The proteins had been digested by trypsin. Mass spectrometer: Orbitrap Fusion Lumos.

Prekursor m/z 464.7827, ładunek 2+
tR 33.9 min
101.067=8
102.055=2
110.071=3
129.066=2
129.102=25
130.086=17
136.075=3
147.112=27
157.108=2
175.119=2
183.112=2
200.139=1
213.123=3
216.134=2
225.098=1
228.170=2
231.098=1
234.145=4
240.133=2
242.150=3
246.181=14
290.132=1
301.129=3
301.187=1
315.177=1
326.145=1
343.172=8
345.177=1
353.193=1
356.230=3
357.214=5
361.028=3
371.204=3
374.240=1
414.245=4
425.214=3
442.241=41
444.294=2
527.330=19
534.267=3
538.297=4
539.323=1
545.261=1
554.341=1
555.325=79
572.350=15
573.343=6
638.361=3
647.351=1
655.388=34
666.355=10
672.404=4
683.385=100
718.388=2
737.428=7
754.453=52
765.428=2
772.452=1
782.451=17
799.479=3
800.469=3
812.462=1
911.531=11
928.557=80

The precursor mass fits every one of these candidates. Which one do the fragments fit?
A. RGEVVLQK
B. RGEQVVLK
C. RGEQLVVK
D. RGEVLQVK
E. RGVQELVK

D. How many b and y ions does each candidate match? 5 for A, 4 for B, 6 for C, 9 for D and 5 for E.

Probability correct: 99%
Matched peaks: imm(E) at 102.06 | y1-H2O at 129.10 | y1-NH3 at 130.09 | y1 at 147.11 | y2-H2O at 228.17 | LQ internal at 242.15 | y2 at 246.18 | a3 at 315.18 | b3-NH3 at 326.15 | b3 at 343.17 | y3-H2O at 356.23 | y3-NH3 at 357.21 | y3 at 374.24 | a4 at 414.25 | b4-NH3 at 425.21 | b4 at 442.24 | a5 at 527.33 | b5-NH3 at 538.30 | b5 at 555.33 | a6 at 655.39 | b6-NH3 at 666.36 | b6 at 683.39 | y7-H2O at 754.45 | b7-NH3 at 765.43 | y7 at 772.45 | b7 at 782.45 | p at 928.56